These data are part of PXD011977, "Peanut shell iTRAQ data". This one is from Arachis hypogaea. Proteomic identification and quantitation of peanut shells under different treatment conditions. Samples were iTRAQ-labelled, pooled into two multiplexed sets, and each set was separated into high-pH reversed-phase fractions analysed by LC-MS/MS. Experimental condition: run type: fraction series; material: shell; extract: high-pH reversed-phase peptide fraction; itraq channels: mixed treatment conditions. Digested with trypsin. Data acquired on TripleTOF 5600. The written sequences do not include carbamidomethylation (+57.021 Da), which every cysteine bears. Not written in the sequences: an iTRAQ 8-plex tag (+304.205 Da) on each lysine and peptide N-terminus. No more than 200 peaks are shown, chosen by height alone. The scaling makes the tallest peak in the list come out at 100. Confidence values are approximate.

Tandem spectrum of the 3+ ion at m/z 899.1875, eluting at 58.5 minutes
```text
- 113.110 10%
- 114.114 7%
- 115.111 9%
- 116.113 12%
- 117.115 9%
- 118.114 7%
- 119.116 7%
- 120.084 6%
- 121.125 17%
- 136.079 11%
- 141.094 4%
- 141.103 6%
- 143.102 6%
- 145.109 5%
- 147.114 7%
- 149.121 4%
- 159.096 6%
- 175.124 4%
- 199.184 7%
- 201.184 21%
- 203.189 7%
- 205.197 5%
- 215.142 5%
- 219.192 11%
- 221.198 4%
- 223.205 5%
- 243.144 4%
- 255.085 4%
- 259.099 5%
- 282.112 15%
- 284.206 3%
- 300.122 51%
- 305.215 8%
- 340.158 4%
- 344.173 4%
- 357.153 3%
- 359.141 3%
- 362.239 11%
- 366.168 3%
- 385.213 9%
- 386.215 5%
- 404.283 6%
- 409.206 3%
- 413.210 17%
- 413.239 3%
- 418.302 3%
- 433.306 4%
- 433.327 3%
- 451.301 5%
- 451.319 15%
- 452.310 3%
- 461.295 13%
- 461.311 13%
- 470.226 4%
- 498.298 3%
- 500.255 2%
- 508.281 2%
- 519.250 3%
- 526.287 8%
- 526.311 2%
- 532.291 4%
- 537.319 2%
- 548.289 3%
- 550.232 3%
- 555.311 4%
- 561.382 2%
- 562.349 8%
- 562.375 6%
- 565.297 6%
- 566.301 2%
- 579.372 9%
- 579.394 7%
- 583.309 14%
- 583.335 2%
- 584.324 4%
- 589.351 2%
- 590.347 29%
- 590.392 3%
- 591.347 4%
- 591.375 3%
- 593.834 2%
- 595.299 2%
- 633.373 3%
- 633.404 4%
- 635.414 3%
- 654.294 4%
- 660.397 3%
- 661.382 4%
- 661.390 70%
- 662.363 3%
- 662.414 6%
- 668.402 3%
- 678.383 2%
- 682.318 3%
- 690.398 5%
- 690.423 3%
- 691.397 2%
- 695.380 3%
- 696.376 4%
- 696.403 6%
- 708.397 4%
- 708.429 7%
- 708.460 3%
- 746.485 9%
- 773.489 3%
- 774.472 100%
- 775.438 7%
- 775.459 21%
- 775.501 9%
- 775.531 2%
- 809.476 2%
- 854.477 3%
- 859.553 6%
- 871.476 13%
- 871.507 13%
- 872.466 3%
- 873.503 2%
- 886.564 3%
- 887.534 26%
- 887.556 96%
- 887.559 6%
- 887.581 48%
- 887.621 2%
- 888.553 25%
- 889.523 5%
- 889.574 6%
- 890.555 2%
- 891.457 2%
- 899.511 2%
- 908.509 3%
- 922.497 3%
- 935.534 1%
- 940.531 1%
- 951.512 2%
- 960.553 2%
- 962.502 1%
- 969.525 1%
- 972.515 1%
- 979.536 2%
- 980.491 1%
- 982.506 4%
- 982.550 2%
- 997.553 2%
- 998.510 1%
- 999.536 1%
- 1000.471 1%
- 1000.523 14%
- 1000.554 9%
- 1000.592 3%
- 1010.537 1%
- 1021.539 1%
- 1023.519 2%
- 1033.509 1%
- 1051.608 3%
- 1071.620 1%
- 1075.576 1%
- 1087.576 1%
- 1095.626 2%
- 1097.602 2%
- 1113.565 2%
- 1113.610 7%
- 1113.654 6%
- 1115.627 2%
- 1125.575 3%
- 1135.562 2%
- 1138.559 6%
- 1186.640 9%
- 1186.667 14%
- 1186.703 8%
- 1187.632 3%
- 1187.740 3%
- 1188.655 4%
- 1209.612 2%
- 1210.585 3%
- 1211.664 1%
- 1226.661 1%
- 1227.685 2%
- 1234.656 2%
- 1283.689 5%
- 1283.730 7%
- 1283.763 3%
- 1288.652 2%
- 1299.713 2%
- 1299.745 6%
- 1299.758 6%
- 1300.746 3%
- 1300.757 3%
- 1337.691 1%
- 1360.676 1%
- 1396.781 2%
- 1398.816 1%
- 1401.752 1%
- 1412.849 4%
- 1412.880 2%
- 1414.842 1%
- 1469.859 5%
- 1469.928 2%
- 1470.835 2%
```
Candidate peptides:
1. GVEALIPSDLLGLIEYEQK - high, 99%
Modified residues: only the fixed ones | Chemical formula: C109[13C]14H203N27[15N]2O37 | Theoretical neutral mass: 2694.5305 Da | Backbone bonds with an ion: 17 of 18 | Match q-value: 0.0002 | Precursor neutral mass: 2694.541 Da | Residues the ladder does not order: P7-S8
Fragment assignments:
113.110 tag reporter
114.114 tag reporter
115.111 tag reporter
116.113 tag reporter
117.115 tag reporter
118.114 tag reporter
119.116 tag reporter
136.079 imm(Y)
282.112 PSD-H2O internal
300.122 PSD internal
305.215 tag ion
362.239 b1
413.239 VEAL internal
433.306 a2
451.319 y1
461.295 b2
526.287 PSDLL internal
562.349 a3
579.372 y2
583.309 PSDLLG internal
590.347 b3
591.347 b3 isotope
661.382 b4
690.398 y3-H2O
691.397 y3-H2O isotope
708.429 y3
774.472 b5
859.553 a6
871.476 y4
887.556 b6
982.506 y5-H2O
1000.523 y5
1071.620 b8
1113.610 y6
1186.667 b9
1283.730 y8
1299.745 b10
1300.746 b10 isotope
1300.757 b10 isotope
1396.781 y9
1412.849 b11
1469.859 b12